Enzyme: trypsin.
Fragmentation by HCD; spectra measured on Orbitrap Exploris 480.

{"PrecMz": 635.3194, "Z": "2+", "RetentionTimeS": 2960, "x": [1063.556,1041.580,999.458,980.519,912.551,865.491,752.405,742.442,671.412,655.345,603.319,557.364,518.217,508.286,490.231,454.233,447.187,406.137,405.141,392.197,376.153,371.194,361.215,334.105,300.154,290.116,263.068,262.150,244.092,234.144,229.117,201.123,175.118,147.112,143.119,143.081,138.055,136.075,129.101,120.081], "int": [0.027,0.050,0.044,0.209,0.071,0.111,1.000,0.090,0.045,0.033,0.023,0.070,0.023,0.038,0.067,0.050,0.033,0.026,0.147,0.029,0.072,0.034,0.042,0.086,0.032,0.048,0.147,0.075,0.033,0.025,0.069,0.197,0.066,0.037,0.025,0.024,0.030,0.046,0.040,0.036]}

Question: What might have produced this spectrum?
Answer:
* AAM[Oxidation]DLPFFVSR (0.99)

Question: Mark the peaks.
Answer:
- 120.081: imm(F)
- 143.081: b2
- 175.118: y1
- 201.123: internal DL-CO
- 229.117: internal DL
- 262.150: y2
- 263.068: internal M[Oxidation]D
- 290.116: b3
- 334.105: internal AM[Oxidation]D
- 361.215: y3
- 376.153: internal M[Oxidation]DL
- 392.197: internal PFF
- 405.141: b4
- 447.187: internal AM[Oxidation]DL
- 508.286: y4
- 603.319: precursor-CH4SO++
- 655.345: y5
- 752.405: y6
- 865.491: y7
- 980.519: y8
- 1063.556: y9-CH4SO

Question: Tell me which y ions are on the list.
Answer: y1, y2, y3, y4, y5, y6, y7 and y8.

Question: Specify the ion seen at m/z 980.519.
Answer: The ion at m/z 980.519 is y8, corresponding to the last 8 residues (DLPFFVSR), charge 1+.

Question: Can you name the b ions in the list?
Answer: b2, b3 and b4.

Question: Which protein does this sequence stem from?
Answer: Elongator complex protein 5 (CELE_W09B6.4, A0A486WV58), residues 271 to 281.